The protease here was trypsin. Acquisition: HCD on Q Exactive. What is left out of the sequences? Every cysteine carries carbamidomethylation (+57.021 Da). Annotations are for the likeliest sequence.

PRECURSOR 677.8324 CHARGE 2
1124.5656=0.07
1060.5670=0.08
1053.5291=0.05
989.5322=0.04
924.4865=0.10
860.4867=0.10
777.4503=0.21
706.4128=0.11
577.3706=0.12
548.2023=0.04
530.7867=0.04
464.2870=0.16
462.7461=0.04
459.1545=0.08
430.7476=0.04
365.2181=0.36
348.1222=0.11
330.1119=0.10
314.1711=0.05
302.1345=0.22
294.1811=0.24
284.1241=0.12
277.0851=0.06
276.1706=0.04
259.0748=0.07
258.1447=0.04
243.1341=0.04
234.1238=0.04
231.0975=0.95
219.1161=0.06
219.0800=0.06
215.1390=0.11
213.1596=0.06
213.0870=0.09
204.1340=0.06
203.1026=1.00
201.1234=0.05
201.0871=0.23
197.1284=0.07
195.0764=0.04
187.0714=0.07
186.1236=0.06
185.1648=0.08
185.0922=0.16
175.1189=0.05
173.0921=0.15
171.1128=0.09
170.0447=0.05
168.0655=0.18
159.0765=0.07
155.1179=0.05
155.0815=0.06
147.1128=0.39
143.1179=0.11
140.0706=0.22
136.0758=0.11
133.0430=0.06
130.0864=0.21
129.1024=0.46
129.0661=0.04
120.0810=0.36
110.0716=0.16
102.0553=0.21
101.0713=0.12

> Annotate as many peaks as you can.
147.1128 y1
294.1811 y2
365.2181 y3
464.2870 y4
577.3706 y5
706.4128 y6
777.4503 y7
924.4865 y8
462.7461 y8++
1053.5291 y9
1124.5656 y10
231.0975 b2
302.1345 b3
129.1024 y1-H2O
130.0864 y1-NH3
276.1706 y2-H2O
860.4867 y8-CH4SO
430.7476 y8-CH4SO++
989.5322 y9-CH4SO
1060.5670 y10-CH4SO
213.0870 b2-H2O
284.1241 b3-H2O
203.1026 a2
143.1179 internal-VA-CO
171.1128 internal-VA
173.0921 internal-EA-CO
185.1648 internal-LV-CO
201.0871 internal-EA
213.1596 internal-LV
215.1390 internal-EL-CO
219.0800 internal-M[Oxidation]A
243.1341 internal-EL
259.0748 internal-EM[Oxidation]-H2O
277.0851 internal-EM[Oxidation]
314.1711 internal-AEL
330.1119 internal-AEM[Oxidation]-H2O
348.1222 internal-AEM[Oxidation]
102.0553 Imm-E
120.0810 Imm-F

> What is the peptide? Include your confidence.
TEAEM[Oxidation]AELVAFK [almost certain, 99%]

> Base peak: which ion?
mz=203.1026; ion=a2; description=the first 2 residues (TE), charge 1+, minus CO

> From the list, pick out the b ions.
b2 and b3.

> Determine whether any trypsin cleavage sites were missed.
Missed sites: 0.

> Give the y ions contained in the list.
y1, y2, y3, y4, y5, y6, y7, y8, y9 and y10.